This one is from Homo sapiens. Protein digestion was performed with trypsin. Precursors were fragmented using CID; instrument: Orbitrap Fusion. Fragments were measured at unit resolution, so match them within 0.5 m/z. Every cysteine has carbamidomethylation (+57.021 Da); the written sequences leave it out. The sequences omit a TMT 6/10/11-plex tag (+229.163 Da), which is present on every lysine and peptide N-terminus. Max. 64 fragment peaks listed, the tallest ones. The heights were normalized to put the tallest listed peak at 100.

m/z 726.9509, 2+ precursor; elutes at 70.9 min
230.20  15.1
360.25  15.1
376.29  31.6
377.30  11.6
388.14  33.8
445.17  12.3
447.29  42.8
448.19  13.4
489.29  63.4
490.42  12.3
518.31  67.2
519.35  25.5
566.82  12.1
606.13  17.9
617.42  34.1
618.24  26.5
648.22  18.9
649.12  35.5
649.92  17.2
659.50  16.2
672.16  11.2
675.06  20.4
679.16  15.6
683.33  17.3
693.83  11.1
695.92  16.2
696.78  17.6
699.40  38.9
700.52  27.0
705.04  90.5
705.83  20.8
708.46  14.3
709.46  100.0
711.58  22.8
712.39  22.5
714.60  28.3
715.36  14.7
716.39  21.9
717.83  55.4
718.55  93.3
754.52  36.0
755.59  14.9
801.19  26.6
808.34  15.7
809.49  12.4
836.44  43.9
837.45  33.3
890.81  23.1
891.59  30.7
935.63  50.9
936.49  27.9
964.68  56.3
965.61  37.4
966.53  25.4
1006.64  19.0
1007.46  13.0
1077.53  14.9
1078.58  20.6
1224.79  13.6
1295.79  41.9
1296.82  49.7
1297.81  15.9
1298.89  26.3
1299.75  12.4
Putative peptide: GTTPLHVAAK
Confidence: secure
PTMs: only the fixed ones
Explained intensity: 41%
Cleavages seen: 7 of 9
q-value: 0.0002
Source protein: ARF GTPase-activating protein GIT1 (GIT1, Q9Y2X7)
Protein positions: 167-176
Taxon: Homo sapiens
Observed mass: 1451.887 Da
Order not shown by the fragments: G1-T2, P4-L5
Fragment annotation:
230.20  15.1 (none)
360.25  15.1 (a(2))
376.29  31.6 (y(1))
377.30  11.6 (y(1) iso1)
388.14  33.8 (b(2))
445.17  12.3 (none)
447.29  42.8 (y(2))
448.19  13.4 (y(2) iso1)
489.29  63.4 (b(3))
490.42  12.3 (b(3) iso1)
518.31  67.2 (y(3))
519.35  25.5 (y(3) iso1)
566.82  12.1 (none)
606.13  17.9 (none)
617.42  34.1 (y(4))
618.24  26.5 (none)
648.22  18.9 (none)
649.12  35.5 (none)
649.92  17.2 (none)
659.50  16.2 (none)
672.16  11.2 (none)
675.06  20.4 (none)
679.16  15.6 (none)
683.33  17.3 (none)
693.83  11.1 (none)
695.92  16.2 (none)
696.78  17.6 (none)
699.40  38.9 (b(5))
700.52  27.0 (none)
705.04  90.5 (none)
705.83  20.8 (none)
708.46  14.3 (none)
709.46  100.0 (none)
711.58  22.8 (none)
712.39  22.5 (none)
714.60  28.3 (none)
715.36  14.7 (none)
716.39  21.9 (none)
717.83  55.4 (precursor-H2O 2+)
718.55  93.3 (none)
754.52  36.0 (y(5))
755.59  14.9 (y(5) iso1)
801.19  26.6 (none)
808.34  15.7 (none)
809.49  12.4 (none)
836.44  43.9 (b(6))
837.45  33.3 (none)
890.81  23.1 (none)
891.59  30.7 (none)
935.63  50.9 (b(7))
936.49  27.9 (b(7) iso1)
964.68  56.3 (y(7))
965.61  37.4 (y(7) iso1)
966.53  25.4 (none)
1006.64  19.0 (b(8))
1007.46  13.0 (b(8) iso1)
1077.53  14.9 (b(9))
1078.58  20.6 (none)
1224.79  13.6 (none)
1295.79  41.9 (none)
1296.82  49.7 (none)
1297.81  15.9 (none)
1298.89  26.3 (none)
1299.75  12.4 (none)